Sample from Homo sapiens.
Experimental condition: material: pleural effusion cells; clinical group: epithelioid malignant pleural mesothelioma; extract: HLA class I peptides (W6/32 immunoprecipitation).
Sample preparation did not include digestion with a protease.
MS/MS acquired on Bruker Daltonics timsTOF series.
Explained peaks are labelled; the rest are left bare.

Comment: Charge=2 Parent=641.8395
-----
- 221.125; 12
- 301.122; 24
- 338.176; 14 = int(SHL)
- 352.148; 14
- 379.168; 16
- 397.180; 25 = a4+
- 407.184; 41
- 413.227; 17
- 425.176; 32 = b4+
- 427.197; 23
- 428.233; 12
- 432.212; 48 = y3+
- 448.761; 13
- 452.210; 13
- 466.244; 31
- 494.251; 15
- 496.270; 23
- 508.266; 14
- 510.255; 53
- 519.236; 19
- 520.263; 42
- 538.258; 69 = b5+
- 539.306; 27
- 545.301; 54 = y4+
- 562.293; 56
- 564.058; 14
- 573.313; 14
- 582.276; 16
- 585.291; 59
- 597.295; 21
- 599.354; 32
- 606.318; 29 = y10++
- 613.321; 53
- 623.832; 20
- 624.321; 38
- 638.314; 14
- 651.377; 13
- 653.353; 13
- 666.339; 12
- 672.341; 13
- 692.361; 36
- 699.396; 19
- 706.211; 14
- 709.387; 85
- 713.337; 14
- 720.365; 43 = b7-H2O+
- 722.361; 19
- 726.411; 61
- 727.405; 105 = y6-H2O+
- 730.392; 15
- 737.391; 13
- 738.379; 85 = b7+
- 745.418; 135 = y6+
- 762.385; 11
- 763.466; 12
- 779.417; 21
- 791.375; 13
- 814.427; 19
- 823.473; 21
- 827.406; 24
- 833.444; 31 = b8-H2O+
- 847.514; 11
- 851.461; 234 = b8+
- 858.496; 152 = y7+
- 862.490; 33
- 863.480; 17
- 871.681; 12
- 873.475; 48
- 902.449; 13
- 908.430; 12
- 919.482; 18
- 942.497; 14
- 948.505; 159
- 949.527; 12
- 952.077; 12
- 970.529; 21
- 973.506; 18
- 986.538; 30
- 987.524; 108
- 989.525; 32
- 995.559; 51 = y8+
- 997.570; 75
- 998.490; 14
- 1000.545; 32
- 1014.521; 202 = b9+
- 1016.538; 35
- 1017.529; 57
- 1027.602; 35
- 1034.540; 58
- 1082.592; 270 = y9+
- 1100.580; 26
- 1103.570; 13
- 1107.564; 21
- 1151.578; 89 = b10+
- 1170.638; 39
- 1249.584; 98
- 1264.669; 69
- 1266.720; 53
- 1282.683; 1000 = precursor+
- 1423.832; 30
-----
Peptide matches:
* AESHLSLLYHL: confident, 99%
Calculated monoisotopic mass: 1281.6717 Da; Mass error: -5.7 ppm; Matched intensity: 52%; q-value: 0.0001; Neutral mass: 1281.664 Da